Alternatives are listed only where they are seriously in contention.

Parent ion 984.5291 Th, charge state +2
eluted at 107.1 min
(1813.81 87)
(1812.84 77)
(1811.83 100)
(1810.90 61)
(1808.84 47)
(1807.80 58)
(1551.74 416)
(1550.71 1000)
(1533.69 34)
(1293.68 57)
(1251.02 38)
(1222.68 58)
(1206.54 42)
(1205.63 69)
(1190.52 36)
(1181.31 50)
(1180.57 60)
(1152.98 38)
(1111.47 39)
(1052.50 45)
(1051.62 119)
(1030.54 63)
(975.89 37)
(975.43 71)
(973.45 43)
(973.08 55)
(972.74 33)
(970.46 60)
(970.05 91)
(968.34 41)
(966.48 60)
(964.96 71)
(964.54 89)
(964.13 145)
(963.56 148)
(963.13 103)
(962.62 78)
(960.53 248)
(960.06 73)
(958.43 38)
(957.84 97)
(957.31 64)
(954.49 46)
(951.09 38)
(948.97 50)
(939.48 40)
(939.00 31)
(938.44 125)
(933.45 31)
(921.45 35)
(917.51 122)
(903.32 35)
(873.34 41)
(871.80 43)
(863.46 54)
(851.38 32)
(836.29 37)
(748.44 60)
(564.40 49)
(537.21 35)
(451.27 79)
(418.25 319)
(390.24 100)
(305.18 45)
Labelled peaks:
* 537.21 = y5
* 851.38 = y8 +QSV
* 938.44 = y9 +S
* 1051.62 = y10 +I
* 1180.57 = y11 +E
* 1293.68 = y12 +L
* 1550.71 = y14 +PC(cam)
* 418.25 = b1 +(tmtpro)-L
* 917.51 = b5
* 1030.54 = b6 +I
* 921.45 = y9-17
* 1533.69 = y14-17
* 390.24 = a1
* 1052.50 = y10 13C
* 1551.74 = y14 13C
Assignment: (tmtpro)-LPC(cam)LEISQSVTGFGR (confidence 99%)
PTMs: a TMTpro tag on the N-terminus and carbamidomethylation on C3
Chemical formula: C80[13C]7H143N21[15N]2O26S
Error: -1.7 ppm
Explained intensity: 45%
Taxon: Homo sapiens
Precursor neutral mass: 1967.044 Da
Order not fixed by the main ion series: P2-C3, Q8-V10, T11-R15

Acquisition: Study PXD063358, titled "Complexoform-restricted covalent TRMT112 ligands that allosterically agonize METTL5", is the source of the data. The analysed material came from Homo sapiens. Experimental condition: strain: Ramos; material: cells; extract: streptavidin enrichment of probe-labelled proteins (protein-directed ABPP); method: TMT multiplex, MS3, Orbitrap; multiplexed conditions: DMSO or competitors FWG-1A, FWG-1B, FWG-2A, FWG-2B (50 µM, 3 h) followed by alkyne probes FWG-3A, FWG-3B, FWG-4A, FWG-4B (10 µM, 1 h); fraction: 09. Protease for the digest: trypsin. Fragmented by CID. Fragment masses are of low resolution, good to about 0.5 m/z.